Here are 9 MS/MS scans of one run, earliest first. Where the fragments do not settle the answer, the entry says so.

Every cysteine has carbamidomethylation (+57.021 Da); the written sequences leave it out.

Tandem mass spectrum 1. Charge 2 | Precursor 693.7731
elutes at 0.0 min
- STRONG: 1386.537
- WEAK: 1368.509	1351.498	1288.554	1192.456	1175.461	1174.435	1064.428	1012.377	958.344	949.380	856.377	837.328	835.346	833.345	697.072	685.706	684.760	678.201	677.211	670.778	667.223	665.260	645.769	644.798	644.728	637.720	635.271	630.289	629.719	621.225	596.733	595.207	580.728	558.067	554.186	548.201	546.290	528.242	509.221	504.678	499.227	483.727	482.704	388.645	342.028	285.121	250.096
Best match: GHEDDSY[Phospho]EARK (probable) or GHEDDS[Phospho]YEARK (unlikely)
Annotation (best match): 1386.537 (prec) | 684.760 (prec-H2O++) | 554.186 (b5) | 1192.456 (y9) | 1174.435 (y9-H2O) | 596.733 (y9++) | 665.260 (y10++)

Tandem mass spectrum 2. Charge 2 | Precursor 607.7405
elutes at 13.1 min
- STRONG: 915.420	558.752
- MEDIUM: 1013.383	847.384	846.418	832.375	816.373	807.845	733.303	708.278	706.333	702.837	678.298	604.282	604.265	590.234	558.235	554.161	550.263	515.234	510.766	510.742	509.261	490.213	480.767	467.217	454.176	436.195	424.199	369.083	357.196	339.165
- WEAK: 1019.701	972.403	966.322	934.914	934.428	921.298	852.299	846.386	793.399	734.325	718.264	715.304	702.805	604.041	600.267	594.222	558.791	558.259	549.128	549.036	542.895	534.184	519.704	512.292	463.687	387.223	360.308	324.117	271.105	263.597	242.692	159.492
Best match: SNS[Phospho]LENEEGR (confident)
Annotation: 1013.383 (y8) | 733.303 (y6) | 604.265 (y5) | 846.386 (y7)

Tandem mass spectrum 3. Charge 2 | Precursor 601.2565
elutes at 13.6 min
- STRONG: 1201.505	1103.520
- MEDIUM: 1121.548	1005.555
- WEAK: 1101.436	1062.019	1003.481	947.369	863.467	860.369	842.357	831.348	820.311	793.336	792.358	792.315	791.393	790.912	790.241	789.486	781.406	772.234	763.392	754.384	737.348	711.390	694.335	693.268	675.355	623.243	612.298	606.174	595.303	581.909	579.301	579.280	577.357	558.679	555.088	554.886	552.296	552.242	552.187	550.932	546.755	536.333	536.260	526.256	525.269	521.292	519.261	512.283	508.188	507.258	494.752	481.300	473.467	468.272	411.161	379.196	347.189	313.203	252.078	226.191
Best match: AALRS[Phospho]PDS[Phospho]PK (probable)
Annotation: 1201.505 (prec) | 623.243 (y5) | 860.369 (b8-H3PO4) | 525.269 (y5-H3PO4) | 347.189 (b7-H3PO4++) | 508.188 (y4-H2O) | 411.161 (y3) | 790.241 (y6) | 772.234 (y6-H2O)

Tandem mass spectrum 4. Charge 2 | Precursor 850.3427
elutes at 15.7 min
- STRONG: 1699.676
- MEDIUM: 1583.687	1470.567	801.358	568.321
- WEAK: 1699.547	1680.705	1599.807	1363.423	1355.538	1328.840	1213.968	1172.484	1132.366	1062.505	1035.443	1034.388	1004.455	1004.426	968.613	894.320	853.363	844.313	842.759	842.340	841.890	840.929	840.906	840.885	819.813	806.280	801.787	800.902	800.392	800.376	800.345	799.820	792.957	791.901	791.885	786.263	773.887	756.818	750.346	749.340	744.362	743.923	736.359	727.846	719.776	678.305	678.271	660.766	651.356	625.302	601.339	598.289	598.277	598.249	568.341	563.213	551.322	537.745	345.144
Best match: TQDPSS[Phospho]PGTT[Phospho]PPQAR (likely) or TQDPS[Phospho]SPGTT[Phospho]PPQAR (unlikely)
Annotation (best match): 1699.676 (prec) | 568.321 (y5) | 1470.567 (y13) | 801.358 (prec-H3PO4++) | 1004.455 (y9) | 345.144 (b3) | 1034.388 (b10-H3PO4) | 678.271 (y12++) | 598.249 (b6-H3PO4) | 799.820 (y14++) | 1132.366 (b10) | 853.363 (b9-H3PO4) | 651.356 (y6-H3PO4) | 749.340 (y6) | 1355.538 (y12)

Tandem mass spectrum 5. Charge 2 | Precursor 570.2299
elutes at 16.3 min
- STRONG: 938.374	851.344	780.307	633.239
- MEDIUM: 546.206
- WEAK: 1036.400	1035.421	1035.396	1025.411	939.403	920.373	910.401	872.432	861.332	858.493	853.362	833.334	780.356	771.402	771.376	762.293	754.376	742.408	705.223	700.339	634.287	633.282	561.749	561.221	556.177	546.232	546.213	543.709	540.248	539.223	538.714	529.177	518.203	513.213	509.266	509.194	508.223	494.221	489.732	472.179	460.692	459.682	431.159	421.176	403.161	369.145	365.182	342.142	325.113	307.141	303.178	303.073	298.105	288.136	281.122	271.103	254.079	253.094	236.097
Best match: NSSAFSY[Phospho]QR (confident)
Annotation: 780.307 (y5) | 938.374 (y7) | 633.239 (y4) | 851.344 (y6) | 546.206 (y3) | 1025.411 (y8) | 529.177 (y3-NH3) | 920.373 (y7-H2O) | 833.334 (y6-H2O) | 342.142 (b4-H2O) | 271.103 (b3-H2O) | 561.221 (prec-H2O++) | 762.293 (y5-H2O) | 513.213 (y8++) | 303.178 (y2)

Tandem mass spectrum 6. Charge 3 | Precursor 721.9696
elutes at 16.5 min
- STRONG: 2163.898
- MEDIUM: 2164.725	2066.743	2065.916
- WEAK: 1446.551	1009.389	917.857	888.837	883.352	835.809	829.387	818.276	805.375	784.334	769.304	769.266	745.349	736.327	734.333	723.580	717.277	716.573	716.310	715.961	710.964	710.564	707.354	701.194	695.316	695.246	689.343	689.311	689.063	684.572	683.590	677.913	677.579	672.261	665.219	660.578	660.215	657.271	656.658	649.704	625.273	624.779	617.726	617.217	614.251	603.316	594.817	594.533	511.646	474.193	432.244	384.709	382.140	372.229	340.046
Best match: RS[Phospho]RPTSEGS[Phospho]DIESTEPQK (unlikely) or RSRPTS[Phospho]EGS[Phospho]DIESTEPQK (unlikely) or RS[Phospho]RPTS[Phospho]EGSDIESTEPQK (unlikely) or RSRPT[Phospho]SEGS[Phospho]DIESTEPQK (unlikely)
Annotation (best match): 2163.898 (prec) | 689.311 (prec-H3PO4+++) | 617.217 (b10++) | 715.961 (prec-H2O+++) | 689.343 (y6) | 1009.389 (b17++) | 624.779 (b11-H3PO4++) | 372.229 (y3) | 745.349 (y14-H3PO4++)

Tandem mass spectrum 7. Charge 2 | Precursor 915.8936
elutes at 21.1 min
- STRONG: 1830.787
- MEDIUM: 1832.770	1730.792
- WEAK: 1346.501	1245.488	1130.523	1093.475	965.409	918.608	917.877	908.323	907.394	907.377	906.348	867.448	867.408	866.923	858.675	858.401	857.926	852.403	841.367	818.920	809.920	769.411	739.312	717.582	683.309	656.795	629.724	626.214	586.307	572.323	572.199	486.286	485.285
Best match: RVTNDIS[Phospho]PES[Phospho]SPGVGR (possible) or RVTNDIS[Phospho]PESS[Phospho]PGVGR (possible)
Annotation (best match): 1830.787 (prec) | 965.409 (y9) | 1346.501 (b11) | 1245.488 (y11) | 907.377 (prec-NH3++) | 739.312 (y7) | 485.285 (y5)

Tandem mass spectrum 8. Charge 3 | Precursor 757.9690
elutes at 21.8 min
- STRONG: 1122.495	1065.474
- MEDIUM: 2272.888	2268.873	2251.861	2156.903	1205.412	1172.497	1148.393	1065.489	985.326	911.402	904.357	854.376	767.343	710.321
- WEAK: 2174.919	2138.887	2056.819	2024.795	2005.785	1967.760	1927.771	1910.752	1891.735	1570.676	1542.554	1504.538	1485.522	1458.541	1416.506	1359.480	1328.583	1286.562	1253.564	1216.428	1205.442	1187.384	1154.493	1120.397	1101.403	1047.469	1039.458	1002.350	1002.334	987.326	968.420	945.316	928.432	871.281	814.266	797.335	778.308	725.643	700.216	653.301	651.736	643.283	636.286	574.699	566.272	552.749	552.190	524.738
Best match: SDDEDDISSENPQT[Phospho]DFLHK (unlikely) or CSPPETLASTPDSGY[Phospho]S[Phospho]IDSK (unlikely) or CSPPETLAST[Phospho]PDS[Phospho]GYSIDSK (unlikely) or CSPPETLASTPDSGY[Phospho]SIDS[Phospho]K (unlikely)
Annotation (best match): 1065.474 (y8) | 968.420 (y7) | 1047.469 (y8-H2O) | 524.738 (y8-NH3++)

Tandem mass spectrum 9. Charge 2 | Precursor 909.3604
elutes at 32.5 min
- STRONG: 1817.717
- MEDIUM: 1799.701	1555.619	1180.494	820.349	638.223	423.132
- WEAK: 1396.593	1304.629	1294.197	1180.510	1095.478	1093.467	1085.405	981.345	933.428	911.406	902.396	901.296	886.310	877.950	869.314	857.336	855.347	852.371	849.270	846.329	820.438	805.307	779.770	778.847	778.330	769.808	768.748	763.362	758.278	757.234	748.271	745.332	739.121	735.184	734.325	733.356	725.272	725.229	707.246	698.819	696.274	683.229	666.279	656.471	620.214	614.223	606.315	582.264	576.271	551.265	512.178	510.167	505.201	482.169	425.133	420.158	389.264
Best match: DFCSQSCLSTY[Phospho]ELK (confident)
Annotation: 1817.717 (prec) | 1555.619 (y12) | 820.349 (y6) | 1180.494 (y9) | 423.132 (b3) | 638.223 (b5) | 510.167 (b4) | 933.428 (y7) | 981.345 (b8-NH3) | 769.808 (y12-NH3++) | 1093.467 (y8) | 482.169 (a4) | 1085.405 (b9) | 707.246 (b6-H2O) | 620.214 (b5-H2O)

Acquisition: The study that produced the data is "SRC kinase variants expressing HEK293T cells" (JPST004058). This one is from Homo sapiens. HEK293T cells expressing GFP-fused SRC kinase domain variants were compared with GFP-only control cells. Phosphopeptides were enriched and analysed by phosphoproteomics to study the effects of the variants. The sample: strain: HEK293T; material: cell lysate; extract: TiO2 phosphopeptide enrichment. Peptides were generated by digestion with trypsin.